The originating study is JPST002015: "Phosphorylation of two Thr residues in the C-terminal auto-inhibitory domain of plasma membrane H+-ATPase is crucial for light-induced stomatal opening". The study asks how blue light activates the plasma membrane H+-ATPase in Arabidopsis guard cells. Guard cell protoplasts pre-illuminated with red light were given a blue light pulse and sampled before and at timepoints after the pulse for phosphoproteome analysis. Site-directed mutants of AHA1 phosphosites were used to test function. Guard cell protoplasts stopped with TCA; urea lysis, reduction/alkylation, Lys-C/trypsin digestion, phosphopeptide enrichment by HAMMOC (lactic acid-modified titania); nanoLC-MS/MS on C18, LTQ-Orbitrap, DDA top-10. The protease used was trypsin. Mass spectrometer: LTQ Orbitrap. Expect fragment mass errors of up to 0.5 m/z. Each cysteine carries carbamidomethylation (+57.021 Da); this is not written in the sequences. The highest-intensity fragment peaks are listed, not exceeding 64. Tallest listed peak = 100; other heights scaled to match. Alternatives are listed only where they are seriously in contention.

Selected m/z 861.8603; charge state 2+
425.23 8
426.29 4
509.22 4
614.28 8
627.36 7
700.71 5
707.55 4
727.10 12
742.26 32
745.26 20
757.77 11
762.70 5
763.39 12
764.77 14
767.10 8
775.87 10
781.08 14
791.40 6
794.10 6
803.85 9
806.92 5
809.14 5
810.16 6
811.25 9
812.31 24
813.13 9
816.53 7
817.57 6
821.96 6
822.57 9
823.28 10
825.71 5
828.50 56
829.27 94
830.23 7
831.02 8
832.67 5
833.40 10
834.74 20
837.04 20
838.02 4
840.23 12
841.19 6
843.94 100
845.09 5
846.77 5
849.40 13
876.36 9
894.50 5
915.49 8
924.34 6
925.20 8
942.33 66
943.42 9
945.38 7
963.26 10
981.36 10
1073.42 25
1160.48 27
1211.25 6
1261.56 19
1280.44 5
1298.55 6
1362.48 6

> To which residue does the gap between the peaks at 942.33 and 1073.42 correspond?
It works out to 131.09, which fits methionine (M) (residue mass 131.04).

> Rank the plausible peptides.
ATTSTTSMLSDDST[Phospho]PK (95%); or ATTSTTSMLSDDS[Phospho]TPK (5%)
The site of the modification is ambiguous.

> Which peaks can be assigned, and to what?
425.23	y3
627.36	y5
742.26	y6
829.27	y7
942.33	y8
1073.42	y9
1160.48	y10
1261.56	y11
1362.48	y12
775.87	y14 2+
894.50	b9
981.36	b10
1298.55	b13
811.25	y7-H2O
812.31	y7-NH3
924.34	y8-H2O
763.39	b8-H2O
876.36	b9-H2O
1280.44	b13-H2O
813.13	y7-NH3 isotope
830.23	y7 isotope
943.42	y8 isotope